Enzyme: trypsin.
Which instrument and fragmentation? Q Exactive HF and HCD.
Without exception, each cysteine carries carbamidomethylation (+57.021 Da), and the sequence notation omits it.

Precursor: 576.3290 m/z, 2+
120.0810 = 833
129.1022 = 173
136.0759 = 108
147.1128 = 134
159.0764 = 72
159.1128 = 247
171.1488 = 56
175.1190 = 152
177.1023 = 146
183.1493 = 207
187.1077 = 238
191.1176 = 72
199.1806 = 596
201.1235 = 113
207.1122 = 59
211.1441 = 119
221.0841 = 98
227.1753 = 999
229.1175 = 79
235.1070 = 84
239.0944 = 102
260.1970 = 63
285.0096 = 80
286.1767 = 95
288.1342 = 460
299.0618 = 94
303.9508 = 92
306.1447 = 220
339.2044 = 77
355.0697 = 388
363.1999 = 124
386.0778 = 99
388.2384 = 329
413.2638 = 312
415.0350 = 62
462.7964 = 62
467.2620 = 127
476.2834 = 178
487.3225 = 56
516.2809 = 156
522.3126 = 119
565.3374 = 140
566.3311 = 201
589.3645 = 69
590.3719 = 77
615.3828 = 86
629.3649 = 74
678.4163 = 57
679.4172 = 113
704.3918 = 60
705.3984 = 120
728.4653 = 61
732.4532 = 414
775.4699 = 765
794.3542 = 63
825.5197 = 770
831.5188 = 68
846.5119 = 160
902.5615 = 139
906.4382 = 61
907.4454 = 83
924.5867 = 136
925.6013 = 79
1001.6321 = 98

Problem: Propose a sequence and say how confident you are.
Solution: ASFAPISFAIK, probability 99%

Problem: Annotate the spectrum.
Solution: y1+ = 147.1128 | y2+ = 260.1970 | y5+ = 565.3374 | y6+ = 678.4163 | y7+ = 775.4699 | y7++ = 388.2384 | y8+ = 846.5119 | b2+ = 159.0764 | b3+ = 306.1447 | y1-H2O+ = 129.1022 | b3-H2O+ = 288.1342 | int(PISFA) = 516.2809 | int(PISFAI) = 629.3649 | imm F = 120.0810
Likely interfering peptide: ILVPIQQVLK [z=2] - b2+ = 227.1753 | y4+ = 487.3225 | y5+ = 615.3828 | y6+ = 728.4653 | y7+ = 825.5197 | y8+ = 924.5867